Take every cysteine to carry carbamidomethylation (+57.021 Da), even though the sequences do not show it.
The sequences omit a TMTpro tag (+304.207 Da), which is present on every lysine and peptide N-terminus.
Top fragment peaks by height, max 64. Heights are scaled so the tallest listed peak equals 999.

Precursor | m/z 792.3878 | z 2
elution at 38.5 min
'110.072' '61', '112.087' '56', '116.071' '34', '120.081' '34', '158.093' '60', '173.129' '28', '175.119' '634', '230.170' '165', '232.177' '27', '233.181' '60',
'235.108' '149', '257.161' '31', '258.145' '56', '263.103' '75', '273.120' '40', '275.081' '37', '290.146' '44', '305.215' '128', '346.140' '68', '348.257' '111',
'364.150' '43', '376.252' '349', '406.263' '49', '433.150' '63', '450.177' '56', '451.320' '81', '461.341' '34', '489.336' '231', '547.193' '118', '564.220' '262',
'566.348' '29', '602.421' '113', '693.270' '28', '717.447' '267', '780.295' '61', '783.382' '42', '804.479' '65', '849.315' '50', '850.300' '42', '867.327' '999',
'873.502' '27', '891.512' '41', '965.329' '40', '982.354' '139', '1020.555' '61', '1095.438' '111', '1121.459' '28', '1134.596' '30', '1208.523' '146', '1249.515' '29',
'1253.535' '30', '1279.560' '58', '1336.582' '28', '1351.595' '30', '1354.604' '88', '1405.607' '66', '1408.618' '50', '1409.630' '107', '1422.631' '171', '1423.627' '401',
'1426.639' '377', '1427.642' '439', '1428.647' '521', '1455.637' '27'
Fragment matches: y1 175.119, y2 290.146, y3 450.177, y4 564.220, y6 780.295, y7 867.327, y8 982.354, y9 1095.438, y10 1208.523, b1 376.252, b2 489.336, b3 602.421, b4 717.447, b5 804.479, b6 891.512, b7 1020.555, b8 1134.596, y1-NH3 158.093, y2-NH3 273.120, y3-NH3 433.150, y4-NH3 547.193, y7-H2O 849.315, y7-NH3 850.300, y8-NH3 965.329, b6-H2O 873.502, a1 348.257, a2 461.341, precursor-H2O^2+ 783.382, internal-NC 275.081, imm R-NH3 112.087, cleaved tag 305.215
Best hit: ALLDSSENCDR
Assignment confidence: confident, 99%
Molecular formula: C57[13C]7H107N17[15N]2O25S
Error: +1.8 ppm
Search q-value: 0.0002
From protein: Regulation of nuclear pre-mRNA domain-containing protein 2 (RPRD2, Q5VT52)
Position in protein: 895-905
Organism: Homo sapiens
Neutral mass: 1582.761 Da
Order taken from the database: none

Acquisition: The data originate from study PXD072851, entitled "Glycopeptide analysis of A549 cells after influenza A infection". The sample: organism: Homo sapiens; influenza A virus; strain: A549; material: cells; fraction: F13. Digest: trypsin. The technique used to fragment the peptides was HCD.